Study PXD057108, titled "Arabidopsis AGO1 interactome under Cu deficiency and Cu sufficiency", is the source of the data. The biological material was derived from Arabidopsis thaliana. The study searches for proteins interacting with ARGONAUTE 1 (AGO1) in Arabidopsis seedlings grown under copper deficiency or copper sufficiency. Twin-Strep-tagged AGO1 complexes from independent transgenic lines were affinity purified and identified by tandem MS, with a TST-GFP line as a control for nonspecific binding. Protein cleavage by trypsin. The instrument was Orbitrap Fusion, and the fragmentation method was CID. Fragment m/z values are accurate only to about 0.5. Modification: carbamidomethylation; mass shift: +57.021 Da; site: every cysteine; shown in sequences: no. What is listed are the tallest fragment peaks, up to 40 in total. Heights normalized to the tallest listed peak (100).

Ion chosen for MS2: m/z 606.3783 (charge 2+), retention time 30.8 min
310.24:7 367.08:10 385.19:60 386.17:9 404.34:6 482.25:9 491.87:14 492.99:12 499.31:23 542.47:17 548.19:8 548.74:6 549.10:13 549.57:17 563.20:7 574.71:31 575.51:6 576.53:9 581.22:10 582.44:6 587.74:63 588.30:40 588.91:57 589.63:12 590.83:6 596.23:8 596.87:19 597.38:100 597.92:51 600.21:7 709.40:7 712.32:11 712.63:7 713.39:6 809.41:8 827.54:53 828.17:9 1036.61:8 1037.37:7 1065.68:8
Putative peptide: RLDPVKVTGVK 0.99
PTMs: none; Monoisotopic mass: 1210.7398 Da; Explained intensity: 38%; Bond coverage: 6 of 10; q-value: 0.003; Precursor neutral mass: 1210.742 Da
Fragment ions: 597.38 precursor-H2O²⁺ | 385.19 b3 | 827.54 y8 | 367.08 b3-H2O | 581.22 b5 | 386.17 b3 iso1 | 482.25 b4 | 809.41 y8-H2O | 1065.68 b10 | 712.63 y7-H2O | 709.40 b6 | 563.20 b5-H2O | 404.34 y4